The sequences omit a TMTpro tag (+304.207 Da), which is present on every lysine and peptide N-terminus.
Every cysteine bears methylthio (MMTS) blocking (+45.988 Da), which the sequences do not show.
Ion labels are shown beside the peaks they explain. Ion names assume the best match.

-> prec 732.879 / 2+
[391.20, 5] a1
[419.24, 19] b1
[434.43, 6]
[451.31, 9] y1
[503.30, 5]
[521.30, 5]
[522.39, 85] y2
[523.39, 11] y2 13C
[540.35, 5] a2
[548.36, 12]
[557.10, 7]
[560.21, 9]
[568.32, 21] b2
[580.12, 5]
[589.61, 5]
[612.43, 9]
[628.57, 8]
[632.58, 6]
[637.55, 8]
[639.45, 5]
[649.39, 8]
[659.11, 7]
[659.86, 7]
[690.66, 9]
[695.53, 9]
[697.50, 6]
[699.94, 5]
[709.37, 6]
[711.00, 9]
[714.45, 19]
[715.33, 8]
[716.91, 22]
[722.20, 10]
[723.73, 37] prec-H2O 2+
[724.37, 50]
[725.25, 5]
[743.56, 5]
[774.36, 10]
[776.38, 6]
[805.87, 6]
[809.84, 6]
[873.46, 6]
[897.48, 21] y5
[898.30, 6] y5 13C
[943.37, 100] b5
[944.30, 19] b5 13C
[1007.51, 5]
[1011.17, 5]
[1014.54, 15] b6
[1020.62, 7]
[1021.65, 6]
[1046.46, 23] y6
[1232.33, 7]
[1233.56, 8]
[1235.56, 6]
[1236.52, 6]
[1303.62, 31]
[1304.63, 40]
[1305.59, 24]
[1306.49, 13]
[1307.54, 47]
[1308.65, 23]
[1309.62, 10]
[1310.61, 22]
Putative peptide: NCPYDAK [95%]
Elemental formula: C51[13C]14H103N11[15N]4O18S2
Bond coverage: 4 of 6
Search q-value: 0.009
Taxon: Homo sapiens
Measured neutral mass: 1463.743 Da
Stretches of unproven order: P3-D5

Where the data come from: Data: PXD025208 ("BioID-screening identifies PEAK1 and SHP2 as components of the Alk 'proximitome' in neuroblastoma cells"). Sample species: Homo sapiens. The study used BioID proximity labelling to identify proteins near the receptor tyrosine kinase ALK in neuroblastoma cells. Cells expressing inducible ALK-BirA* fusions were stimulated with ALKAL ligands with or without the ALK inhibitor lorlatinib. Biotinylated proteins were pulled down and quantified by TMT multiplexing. Recorded for this sample: strain: neuroblastoma cell line expressing inducible ALK-BirA*; material: cells; extract: streptavidin pull-down of biotinylated proteins. Cleavage enzyme: trypsin. Fragmentation by CID; spectra measured on Orbitrap Fusion Lumos. Fragment tolerance: 0.5 m/z.